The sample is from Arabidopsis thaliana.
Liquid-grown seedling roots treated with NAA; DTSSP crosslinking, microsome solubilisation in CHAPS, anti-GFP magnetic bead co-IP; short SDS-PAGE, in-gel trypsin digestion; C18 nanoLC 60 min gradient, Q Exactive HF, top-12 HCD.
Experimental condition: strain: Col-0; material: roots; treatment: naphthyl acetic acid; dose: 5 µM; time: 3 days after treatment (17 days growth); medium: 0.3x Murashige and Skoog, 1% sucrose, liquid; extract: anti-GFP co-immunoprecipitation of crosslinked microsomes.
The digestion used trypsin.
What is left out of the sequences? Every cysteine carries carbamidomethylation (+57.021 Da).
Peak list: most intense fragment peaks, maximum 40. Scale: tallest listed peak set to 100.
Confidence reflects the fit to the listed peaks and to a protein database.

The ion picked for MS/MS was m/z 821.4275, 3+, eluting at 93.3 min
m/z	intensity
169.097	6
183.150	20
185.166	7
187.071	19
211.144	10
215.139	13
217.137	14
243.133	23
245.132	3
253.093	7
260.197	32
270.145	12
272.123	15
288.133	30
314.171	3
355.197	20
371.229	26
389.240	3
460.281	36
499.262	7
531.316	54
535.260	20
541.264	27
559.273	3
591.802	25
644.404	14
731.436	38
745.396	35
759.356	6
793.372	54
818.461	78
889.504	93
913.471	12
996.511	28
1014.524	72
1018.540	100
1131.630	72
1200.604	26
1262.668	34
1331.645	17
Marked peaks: y2 260.197, y3 389.240, y4 460.281, y5 531.316, y6 644.404, y7 731.436, y8 818.461, y9 889.504, y10 1018.540, y11 1131.630, y12 1262.668, b2 211.144, b6 745.396, b8 913.471, b9 1014.524, b10 1200.604, b11 1331.645, y3-H2O 371.229, b9-H2O 996.511, b9-NH3 2+ 499.262, b10-H2O 2+ 591.802, a2 183.150, internal PA 169.097, internal LE-CO 215.139, internal ML-CO 217.137, internal LE 243.133, internal ML 245.132, internal PAT 270.145, internal AAE 272.123, internal TW 288.133, internal LEA 314.171, internal PEK 355.197
ID: IPEKYNPATWMLEASSLAAELK (0.99)
Formula: C112H176N26O34S; Precursor mass error: +1.8 ppm; Intensity explained: 87%; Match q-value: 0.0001; Residues whose order the peaks leave open: I1-P2, E3-N6, P7-A8, L21-K22